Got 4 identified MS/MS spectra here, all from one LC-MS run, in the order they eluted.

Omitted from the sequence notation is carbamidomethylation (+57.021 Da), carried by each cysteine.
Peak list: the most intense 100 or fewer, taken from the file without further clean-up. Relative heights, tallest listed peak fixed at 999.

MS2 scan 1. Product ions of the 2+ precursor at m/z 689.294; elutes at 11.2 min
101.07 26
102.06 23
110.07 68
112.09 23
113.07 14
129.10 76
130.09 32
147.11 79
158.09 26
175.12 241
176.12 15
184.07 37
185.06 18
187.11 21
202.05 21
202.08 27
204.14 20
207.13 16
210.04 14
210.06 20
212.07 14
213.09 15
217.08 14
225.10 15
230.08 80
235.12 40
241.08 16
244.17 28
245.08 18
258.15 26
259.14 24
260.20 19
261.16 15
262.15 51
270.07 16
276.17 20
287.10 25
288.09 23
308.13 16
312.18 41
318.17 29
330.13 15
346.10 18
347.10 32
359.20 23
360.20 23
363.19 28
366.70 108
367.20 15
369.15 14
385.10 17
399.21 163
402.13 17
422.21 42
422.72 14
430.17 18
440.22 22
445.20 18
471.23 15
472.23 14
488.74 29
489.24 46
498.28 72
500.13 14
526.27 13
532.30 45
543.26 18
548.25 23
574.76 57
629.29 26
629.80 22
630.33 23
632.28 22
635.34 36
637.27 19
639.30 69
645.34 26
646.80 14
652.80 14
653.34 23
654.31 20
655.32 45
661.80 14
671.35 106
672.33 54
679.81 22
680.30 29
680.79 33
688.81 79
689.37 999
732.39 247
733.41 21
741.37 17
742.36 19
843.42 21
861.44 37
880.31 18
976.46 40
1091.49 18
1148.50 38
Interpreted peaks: 102.06 immonium E, 110.07 immonium H, 112.09 immonium R-NH3, 158.09 y1-NH3, 175.12 y1, 176.12 y1 isotope, 187.11 internal VS, 202.08 a2, 207.13 internal PH-CO, 212.07 b2-H2O, 217.08 internal DE-CO, 225.10 internal SH, 230.08 b2, 235.12 internal PH, 245.08 internal DE, 270.07 b3-NH3, 287.10 b3, 288.09 internal DGD, 312.18 y2, 366.70 y6++, 385.10 b4-NH3, 399.21 y3, 402.13 b4, 422.21 y7-H2O++, 422.72 y7-H2O++ isotope, 488.74 y8++, 498.28 y4, 500.13 b5-NH3, 574.76 y10++, 632.28 y11++, 635.34 y5, 680.30 precursor-H2O++, 680.79 precursor-NH3++, 732.39 y6, 843.42 y7-H2O, 861.44 y7, 880.31 b8, 976.46 y8, 1091.49 y9, 1148.50 y10
Sequences that fit:
- NDGDDEPHVSHR (high)
Monoisotopic mass: 1376.5705 Da
Matched intensity: 41%
Backbone bonds with an ion: 11 of 11
Protein: Aspartyl/asparaginy/proline hydroxylase domain-containing protein (CELE_K09A9.6, A8WHT8)

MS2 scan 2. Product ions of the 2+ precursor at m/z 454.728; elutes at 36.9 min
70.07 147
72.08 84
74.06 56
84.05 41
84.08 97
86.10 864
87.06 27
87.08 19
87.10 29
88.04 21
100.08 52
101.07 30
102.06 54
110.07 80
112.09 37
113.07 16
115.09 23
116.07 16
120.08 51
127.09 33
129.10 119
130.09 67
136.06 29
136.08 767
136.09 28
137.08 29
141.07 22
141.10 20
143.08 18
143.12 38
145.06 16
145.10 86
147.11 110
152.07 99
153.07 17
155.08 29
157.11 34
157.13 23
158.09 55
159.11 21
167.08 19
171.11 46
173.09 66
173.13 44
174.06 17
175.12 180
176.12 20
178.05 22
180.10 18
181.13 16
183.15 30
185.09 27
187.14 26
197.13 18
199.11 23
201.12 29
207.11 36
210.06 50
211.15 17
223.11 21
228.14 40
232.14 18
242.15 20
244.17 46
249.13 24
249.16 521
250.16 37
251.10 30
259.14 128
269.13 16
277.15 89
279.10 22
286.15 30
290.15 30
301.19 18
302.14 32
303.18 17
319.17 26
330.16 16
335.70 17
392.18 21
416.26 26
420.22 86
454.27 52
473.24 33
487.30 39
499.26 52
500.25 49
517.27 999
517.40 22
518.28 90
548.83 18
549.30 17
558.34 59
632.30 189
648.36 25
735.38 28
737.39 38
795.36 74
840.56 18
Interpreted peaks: 70.07 immonium P, 74.06 immonium T, 86.10 immonium L/I, 87.10 immonium L/I isotope, 88.04 immonium D, 112.09 immonium R-NH3, 136.08 immonium Y, 137.08 immonium Y isotope, 145.06 internal SG, 157.11 y1-H2O, 158.09 y1-NH3, 171.11 internal PT-CO, 175.12 y1, 176.12 y1 isotope, 199.11 internal PT, 232.14 y2, 249.16 a2, 250.16 a2 isotope, 251.10 internal YD-CO, 259.14 y5++, 277.15 b2, 279.10 internal YD, 302.14 y3-NH3, 319.17 y3, 392.18 b3, 420.22 y4, 499.26 y5-H2O, 500.25 y5-NH3, 517.27 y5, 518.28 y5 isotope, 632.30 y6, 795.36 y7
Sequences that fit:
- LYDPTSGR (high)
Monoisotopic mass: 907.4399 Da
Matched intensity: 66%
Backbone bonds with an ion: 7 of 7
Protein: ABC transmembrane type-1 domain-containing protein (haf-3, O17895)

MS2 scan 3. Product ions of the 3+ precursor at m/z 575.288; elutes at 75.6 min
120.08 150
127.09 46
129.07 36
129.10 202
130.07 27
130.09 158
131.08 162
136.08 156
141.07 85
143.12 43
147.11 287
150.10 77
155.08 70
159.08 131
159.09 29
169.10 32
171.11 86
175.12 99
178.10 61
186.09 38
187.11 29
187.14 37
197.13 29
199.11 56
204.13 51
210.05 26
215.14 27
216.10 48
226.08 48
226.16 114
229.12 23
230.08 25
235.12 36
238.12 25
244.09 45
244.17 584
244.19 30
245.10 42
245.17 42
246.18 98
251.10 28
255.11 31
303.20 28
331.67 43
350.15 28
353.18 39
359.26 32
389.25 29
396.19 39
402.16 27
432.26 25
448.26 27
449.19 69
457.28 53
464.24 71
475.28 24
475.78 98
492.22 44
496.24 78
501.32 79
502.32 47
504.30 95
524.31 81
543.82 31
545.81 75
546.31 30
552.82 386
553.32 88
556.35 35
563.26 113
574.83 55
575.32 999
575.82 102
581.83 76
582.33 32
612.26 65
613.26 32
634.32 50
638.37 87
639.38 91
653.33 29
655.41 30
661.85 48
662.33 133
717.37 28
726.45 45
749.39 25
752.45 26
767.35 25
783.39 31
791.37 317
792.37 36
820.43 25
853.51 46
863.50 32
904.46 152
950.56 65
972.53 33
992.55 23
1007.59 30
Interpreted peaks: 129.10 y1-H2O, 130.09 y1-NH3, 131.08 a2, 141.07 b2-H2O, 147.11 y1, 159.08 b2, 226.16 y2-H2O, 244.17 y2, 245.17 y2 isotope, 255.11 b3-H2O, 402.16 b4, 432.26 y9++, 457.28 y5, 556.35 y6, 581.83 y12++, 582.33 y12++ isotope, 653.33 y13-NH3++, 655.41 y7, 661.85 y13++, 717.37 y14-H2O++, 726.45 y8, 783.39 y15++, 863.50 y9, 992.55 y10
Sequences that fit:
- GTNECGIEHAVVGGVPK (high)
Monoisotopic mass: 1722.8359 Da
Matched intensity: 29%
Backbone bonds with an ion: 11 of 16
Protein: Cathepsin B-like cysteine proteinase 4 (cpr-4, P43508)

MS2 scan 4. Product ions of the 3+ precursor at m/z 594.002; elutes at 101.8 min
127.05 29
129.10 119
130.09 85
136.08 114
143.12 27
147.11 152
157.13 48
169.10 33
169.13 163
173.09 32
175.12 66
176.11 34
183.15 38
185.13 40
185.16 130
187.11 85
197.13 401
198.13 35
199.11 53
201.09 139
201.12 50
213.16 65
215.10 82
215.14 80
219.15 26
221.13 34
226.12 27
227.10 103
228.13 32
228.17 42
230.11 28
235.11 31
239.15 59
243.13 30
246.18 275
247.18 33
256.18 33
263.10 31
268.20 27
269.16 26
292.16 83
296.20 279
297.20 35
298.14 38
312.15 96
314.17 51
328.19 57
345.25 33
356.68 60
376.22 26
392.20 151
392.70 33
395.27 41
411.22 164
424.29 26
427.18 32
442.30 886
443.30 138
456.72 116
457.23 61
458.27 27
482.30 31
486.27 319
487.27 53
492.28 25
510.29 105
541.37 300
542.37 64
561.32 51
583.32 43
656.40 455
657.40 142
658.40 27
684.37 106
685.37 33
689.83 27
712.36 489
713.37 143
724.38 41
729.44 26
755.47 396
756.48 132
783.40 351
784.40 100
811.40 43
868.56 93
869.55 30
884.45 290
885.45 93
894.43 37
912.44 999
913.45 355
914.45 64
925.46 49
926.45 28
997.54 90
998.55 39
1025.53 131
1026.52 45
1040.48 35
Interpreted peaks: 129.10 y1-H2O, 130.09 y1-NH3, 147.11 y1, 169.13 internal VP-CO, 173.09 internal EA-CO, 185.16 internal IV-CO, 187.11 internal VD-CO, 197.13 internal VP, 198.13 internal VP isotope, 199.11 internal EP-CO, 201.09 internal EA, 213.16 internal IV, 215.10 internal VD, 215.14 internal EI-CO, 227.10 internal EP, 228.17 y2-H2O, 239.15 b2-NH3, 243.13 internal EI, 246.18 y2, 247.18 y2 isotope, 256.18 b2, 292.16 b5++, 296.20 internal VPV, 297.20 internal VPV isotope, 298.14 internal PEA, 312.15 internal DVP, 314.17 internal AEI, 328.19 internal IVD, 345.25 y3, 356.68 b6++, 392.20 b7++, 392.70 b7++ isotope, 395.27 internal VPVV, 411.22 internal VDVP, 424.29 y4-H2O, 427.18 internal EPEA, 442.30 y4, 443.30 y4 isotope, 456.72 b8++, 457.23 b8++ isotope, 458.27 a4, 486.27 b4, 487.27 b4 isotope, 541.37 y5, 542.37 y5 isotope, 583.32 b5, 656.40 y6, 657.40 y6 isotope, 658.40 y6 2nd isotope, 684.37 a6, 685.37 a6 isotope, 712.36 b6, 713.37 b6 isotope, 755.47 y7, 756.48 y7 isotope, 783.40 b7, 784.40 b7 isotope, 868.56 y8, 884.45 a8, 885.45 a8 isotope, 894.43 b8-H2O, 912.44 b8, 913.45 b8 isotope, 914.45 b8 2nd isotope, 997.54 a9, 998.55 a9 isotope, 1025.53 b9, 1026.52 b9 isotope
Sequences that fit:
- VRTEPEAEIVDVPVVK (high)
Monoisotopic mass: 1778.9778 Da
Matched intensity: 89%
Backbone bonds with an ion: 13 of 15
Protein: Moesin/ezrin/radixin homolog 1 (frm-1, G5EEG8)

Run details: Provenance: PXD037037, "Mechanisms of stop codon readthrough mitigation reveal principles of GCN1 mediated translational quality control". Species in the dataset: Caenorhabditis elegans and Homo sapiens. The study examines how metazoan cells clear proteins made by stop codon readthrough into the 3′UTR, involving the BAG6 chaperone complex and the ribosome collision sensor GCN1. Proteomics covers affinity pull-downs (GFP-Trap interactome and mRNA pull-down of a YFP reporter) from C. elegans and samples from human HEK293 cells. The digest was prepared with trypsin. Measured on Q Exactive HF (HCD).